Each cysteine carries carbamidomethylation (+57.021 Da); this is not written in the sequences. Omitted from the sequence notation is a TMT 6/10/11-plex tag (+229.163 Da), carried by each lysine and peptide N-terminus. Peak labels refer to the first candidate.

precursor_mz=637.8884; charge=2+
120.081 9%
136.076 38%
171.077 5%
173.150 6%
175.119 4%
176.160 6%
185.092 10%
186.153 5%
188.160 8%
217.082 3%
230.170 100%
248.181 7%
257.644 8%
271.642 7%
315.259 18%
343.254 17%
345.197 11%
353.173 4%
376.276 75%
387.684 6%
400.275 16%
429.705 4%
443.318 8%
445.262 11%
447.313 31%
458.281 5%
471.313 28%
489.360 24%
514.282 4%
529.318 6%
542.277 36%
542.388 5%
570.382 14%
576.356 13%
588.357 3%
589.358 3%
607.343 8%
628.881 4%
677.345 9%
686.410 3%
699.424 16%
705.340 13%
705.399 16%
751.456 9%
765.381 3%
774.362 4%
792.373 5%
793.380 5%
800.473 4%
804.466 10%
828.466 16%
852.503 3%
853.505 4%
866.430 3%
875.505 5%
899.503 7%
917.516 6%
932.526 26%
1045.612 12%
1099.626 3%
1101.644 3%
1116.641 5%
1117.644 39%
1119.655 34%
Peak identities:
ion	m/z
y1 +K	376.276
y2 +A	447.313
y3 +E	576.356
y4 +E	705.399
y5 +V	804.466
y6 +A	875.505
y7 +G	932.526
b1 +L	343.254
b2 +G	400.275
b3 +A	471.313
b4 +V	570.382
b5 +E	699.424
b6 +E	828.466
b7 +A	899.503
a1	315.259
a3	443.318
a4	542.388
a6	800.473
precursor-H2O++	628.881
whole tag	230.170
Candidate peptides:
  LGAVEEAK: very high, 99%
PTMs: only the fixed ones; Molecular formula: C51[13C]8H101N11[15N]2O17; Precursor mass error: -2.0 ppm; Explained intensity: 51%; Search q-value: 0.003; Protein match: Alpha-aminoadipic semialdehyde dehydrogenase (ALDH7A1, P49419); Position in protein: 382-389; Taxon: Homo sapiens; Measured neutral mass: 1273.762 Da; Peptide ends: one end was not made by the enzyme

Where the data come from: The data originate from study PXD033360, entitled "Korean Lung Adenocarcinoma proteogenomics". Sample from Homo sapiens. Protein digestion was performed with trypsin. Which instrument and fragmentation? Q Exactive and HCD.